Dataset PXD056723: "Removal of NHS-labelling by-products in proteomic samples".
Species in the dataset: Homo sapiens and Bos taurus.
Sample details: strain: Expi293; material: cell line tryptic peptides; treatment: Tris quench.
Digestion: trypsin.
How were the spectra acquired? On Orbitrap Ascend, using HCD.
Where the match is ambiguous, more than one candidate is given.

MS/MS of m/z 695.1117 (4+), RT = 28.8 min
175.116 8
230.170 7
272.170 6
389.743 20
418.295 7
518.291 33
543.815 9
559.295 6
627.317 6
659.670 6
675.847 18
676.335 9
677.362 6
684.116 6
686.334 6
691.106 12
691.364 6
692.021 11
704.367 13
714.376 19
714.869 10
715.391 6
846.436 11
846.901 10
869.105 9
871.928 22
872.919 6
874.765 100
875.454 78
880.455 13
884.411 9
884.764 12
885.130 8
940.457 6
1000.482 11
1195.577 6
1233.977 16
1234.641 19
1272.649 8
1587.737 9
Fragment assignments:
175.12  y1
389.74  y5^2
418.30  b1
518.29  y8^2
543.82  b6^2
675.85  y11^2
714.38  b9^2
871.93  b12^2
1000.48  b15^2
Assignment: (tmtpro)-LQQQQRPEDAEDGAEGGGK(tmtpro)R
How sure: 90%
PTMs: a TMTpro tag on the N-terminus and a TMTpro tag on K19 | Molecular formula: C102[13C]14H191N33[15N]4O41 | Error: -6.2 ppm | Explained intensity: 25% | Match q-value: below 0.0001 | Source protein: RNA cytosine C(5)-methyltransferase NSUN2 (NSUN2, Q08J23) | Location: 10-29 | Organism: Homo sapiens | Neutral mass: 2776.418 Da | Residues whose order the peaks leave open: Q2-R6, P7-D9, A10-D12, G13-E15, G16-K19